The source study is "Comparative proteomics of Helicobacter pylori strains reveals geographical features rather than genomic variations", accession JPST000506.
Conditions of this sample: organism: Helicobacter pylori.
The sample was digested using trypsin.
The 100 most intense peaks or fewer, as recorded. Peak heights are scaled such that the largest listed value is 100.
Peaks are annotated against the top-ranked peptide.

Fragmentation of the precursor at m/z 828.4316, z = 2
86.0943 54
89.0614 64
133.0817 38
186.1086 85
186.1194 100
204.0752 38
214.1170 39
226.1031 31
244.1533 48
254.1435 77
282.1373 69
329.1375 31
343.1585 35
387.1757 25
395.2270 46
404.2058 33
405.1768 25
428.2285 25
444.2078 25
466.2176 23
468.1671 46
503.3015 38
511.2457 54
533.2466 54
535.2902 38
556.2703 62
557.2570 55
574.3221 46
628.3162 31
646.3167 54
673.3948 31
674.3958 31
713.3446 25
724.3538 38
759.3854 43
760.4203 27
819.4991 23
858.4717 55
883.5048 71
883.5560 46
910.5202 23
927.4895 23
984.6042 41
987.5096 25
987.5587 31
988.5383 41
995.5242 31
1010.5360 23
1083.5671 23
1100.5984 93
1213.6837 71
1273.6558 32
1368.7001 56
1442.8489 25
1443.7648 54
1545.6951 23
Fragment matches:
y4 533.2466
y5 646.3167
y7 858.4717
y8 987.5096
y9 1100.5984
y10 1213.6837
b2 214.1170
b5 556.2703
b9 1010.5360
y3-17 387.1757
y5-18 628.3162
y9-17 1083.5671
a2 186.1194
internal-DNL 343.1585
imm. L/I 86.0943
Best candidate: (+57.02)-GVDNLLEVLLEC(+57.02)PK [fair]
Measured neutral mass: 1654.849 Da